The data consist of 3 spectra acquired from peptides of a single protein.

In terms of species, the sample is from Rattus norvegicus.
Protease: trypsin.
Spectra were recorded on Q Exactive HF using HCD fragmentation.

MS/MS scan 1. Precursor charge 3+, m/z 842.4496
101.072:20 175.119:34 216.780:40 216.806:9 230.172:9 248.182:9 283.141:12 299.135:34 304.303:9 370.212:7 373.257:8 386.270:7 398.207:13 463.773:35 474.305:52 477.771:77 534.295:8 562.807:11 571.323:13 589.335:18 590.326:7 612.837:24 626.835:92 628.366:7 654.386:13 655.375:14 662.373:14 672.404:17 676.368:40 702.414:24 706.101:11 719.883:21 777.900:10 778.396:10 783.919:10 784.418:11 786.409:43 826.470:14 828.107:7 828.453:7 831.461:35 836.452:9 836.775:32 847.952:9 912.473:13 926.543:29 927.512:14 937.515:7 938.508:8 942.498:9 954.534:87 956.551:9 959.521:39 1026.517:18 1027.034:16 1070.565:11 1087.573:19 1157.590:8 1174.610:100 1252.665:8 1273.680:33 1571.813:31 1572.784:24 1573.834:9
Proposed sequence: (+229.16)-RGAGTPGQP(+15.99)GQVSQQELDTVVR
Certainty: 0.90
Fragment matches: [(101.072, "imm Q"), (175.119, "y1"), (230.172, "intact tag"), (283.141, "internal PGQ"), (299.135, "internal GQP(+15.99)"), (373.257, "y3"), (386.270, "b1"), (398.207, "internal P(+15.99)GQV"), (474.305, "y4"), (477.771, "b8++"), (534.295, "b9++"), (562.807, "b10++"), (571.323, "y5-H2O"), (589.335, "y5"), (626.835, "b11++"), (654.386, "b5-H2O"), (655.375, "b5-NH3"), (672.404, "b5"), (676.368, "b12++"), (702.414, "y6"), (719.883, "b13++"), (777.900, "y14-NH3++"), (778.396, "y14-NH3++ 13C"), (783.919, "b14++"), (784.418, "b14++ 13C"), (786.409, "y14++"), (826.470, "b7"), (831.461, "y7"), (836.452, "precursor-H2O+++"), (836.775, "precursor-NH3+++"), (847.952, "b15++"), (912.473, "b16++"), (926.543, "a8"), (937.515, "b8-NH3"), (942.498, "y8-NH3"), (954.534, "b8"), (959.521, "y8"), (1026.517, "b18++"), (1070.565, "y9-NH3"), (1087.573, "y9"), (1157.590, "y10-NH3"), (1174.610, "y10"), (1252.665, "b11"), (1273.680, "y11"), (1571.813, "y14")]

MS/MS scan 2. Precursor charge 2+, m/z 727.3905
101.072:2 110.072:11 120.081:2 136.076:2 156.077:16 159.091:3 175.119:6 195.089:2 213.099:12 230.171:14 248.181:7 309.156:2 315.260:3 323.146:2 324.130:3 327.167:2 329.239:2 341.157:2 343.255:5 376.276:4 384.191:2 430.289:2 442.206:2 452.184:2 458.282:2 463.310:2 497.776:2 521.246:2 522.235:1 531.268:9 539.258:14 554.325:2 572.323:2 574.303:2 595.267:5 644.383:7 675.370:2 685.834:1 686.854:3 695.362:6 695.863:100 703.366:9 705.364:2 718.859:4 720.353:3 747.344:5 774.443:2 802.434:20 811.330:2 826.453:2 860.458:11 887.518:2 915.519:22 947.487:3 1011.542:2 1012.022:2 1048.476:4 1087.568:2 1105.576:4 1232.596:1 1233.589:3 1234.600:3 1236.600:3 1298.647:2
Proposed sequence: (+229.16)-VENMVIPTQGH
Certainty: 0.99
Fragment matches: [(101.072, "imm Q"), (110.072, "imm H"), (156.077, "y1"), (195.089, "y2-H2O"), (213.099, "y2"), (230.171, "intact tag"), (309.156, "internal PTQ-H2O"), (323.146, "y3-H2O"), (324.130, "y3-NH3"), (327.167, "internal PTQ"), (329.239, "b1"), (341.157, "y3"), (384.191, "internal PTQG"), (430.289, "a2"), (442.206, "y4"), (458.282, "b2"), (521.246, "y5-H2O"), (522.235, "y5-NH3"), (539.258, "y5"), (572.323, "b3"), (675.370, "a4"), (703.366, "b4"), (774.443, "a5"), (802.434, "b5"), (887.518, "a6"), (915.519, "b6")]

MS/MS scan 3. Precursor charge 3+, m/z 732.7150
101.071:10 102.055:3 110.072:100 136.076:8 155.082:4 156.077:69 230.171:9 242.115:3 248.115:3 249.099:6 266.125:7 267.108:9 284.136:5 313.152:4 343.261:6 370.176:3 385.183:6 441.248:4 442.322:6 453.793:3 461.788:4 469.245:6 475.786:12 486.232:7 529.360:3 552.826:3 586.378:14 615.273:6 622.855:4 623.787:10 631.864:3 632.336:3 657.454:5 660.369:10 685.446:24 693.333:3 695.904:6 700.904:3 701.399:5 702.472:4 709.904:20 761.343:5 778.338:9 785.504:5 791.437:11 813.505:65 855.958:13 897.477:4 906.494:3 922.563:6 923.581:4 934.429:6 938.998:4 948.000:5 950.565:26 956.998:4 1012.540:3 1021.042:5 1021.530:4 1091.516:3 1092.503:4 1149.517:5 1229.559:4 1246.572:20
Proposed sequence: (+229.16)-LVSGVQHPGSAGVYETTQH
Certainty: 0.99
Fragment matches: [(101.071, "imm Q"), (102.055, "imm E"), (110.072, "imm H"), (136.076, "imm Y"), (155.082, "internal PG"), (156.077, "y1"), (230.171, "intact tag"), (242.115, "internal PGS"), (266.125, "y2-H2O"), (267.108, "y2-NH3"), (284.136, "y2"), (313.152, "internal PGSA"), (343.261, "b1"), (370.176, "internal PGSAG"), (385.183, "y3"), (442.322, "b2"), (469.245, "internal PGSAGV"), (475.786, "b7++"), (486.232, "y4"), (529.360, "b3"), (552.826, "b9++"), (586.378, "b4"), (615.273, "y5"), (622.855, "b11-H2O++"), (623.787, "y12++"), (631.864, "b11++"), (657.454, "a5"), (660.369, "b12++"), (685.446, "b5"), (700.904, "b13-H2O++"), (701.399, "b13-NH3++"), (709.904, "b13++"), (778.338, "y6"), (791.437, "b14++"), (813.505, "b6"), (855.958, "b15++"), (897.477, "b16-H2O++"), (922.563, "a7"), (934.429, "y8"), (948.000, "b17-H2O++"), (950.565, "b7"), (956.998, "b17++"), (1021.042, "b18++"), (1092.503, "y10"), (1149.517, "y11"), (1229.559, "y12-NH3"), (1246.572, "y12")]

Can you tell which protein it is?
Protein ERGIC-53 (Lman1, Q62902).

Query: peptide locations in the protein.
VENMVIPTQGH (241-251), RGAGTPGQPGQVSQQELDTVVR (381-402), LVSGVQHPGSAGVYETTQH (424-442).

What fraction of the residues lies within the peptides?
52 of 517 amino acid residues (10%).